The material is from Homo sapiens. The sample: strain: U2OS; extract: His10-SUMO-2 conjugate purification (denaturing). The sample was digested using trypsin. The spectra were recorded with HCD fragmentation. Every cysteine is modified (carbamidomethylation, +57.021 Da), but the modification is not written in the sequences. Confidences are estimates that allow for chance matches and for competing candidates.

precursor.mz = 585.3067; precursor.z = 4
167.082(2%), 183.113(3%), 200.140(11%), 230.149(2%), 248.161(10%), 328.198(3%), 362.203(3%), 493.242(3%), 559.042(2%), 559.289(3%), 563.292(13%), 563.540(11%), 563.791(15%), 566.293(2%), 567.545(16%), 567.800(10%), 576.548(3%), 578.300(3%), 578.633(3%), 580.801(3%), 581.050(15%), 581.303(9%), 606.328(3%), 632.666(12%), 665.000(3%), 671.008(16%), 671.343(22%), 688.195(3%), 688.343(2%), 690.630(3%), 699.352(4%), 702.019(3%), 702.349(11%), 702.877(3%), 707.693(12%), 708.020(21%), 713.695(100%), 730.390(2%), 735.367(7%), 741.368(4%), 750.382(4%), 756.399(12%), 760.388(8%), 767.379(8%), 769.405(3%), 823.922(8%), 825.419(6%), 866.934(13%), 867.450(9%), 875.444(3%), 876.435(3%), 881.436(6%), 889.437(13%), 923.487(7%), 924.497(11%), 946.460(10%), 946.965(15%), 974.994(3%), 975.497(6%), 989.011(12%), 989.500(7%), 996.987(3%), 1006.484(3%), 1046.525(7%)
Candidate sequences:
1) AKQDMARLLREYQELMNTK (99%)
Calculated monoisotopic mass: 2337.1933 Da
Precursor mass error: +1.9 ppm
Intensity explained: 52%
Cleavages seen: 10 of 18
Protein match: Keratin, type II cytoskeletal 5 (KRT5, P13647)
Taxon: Homo sapiens
Observed mass: 2337.198 Da
Stretches of unproven order: M5-R7, L8-Q13, T18-K19
Assignments: 248.161 y2, 362.203 y3, 493.242 y4, 606.328 y5, 735.367 y6, 769.405 y12++, 632.666 y15+++, 671.008 y16+++, 713.695 y17+++, 756.399 y18+++, 567.545 y18++++, 200.140 b2, 328.198 b3, 578.300 b14+++, 923.487 b15++, 989.011 b16++, 230.149 y2-H2O, 183.113 b2-NH3, 580.801 parent-H2O++++, 581.050 parent-NH3++++, 567.800 y18++++ isotope, 578.633 b14+++ isotope, 581.303 parent-NH3++++ isotope, 671.343 y16+++ isotope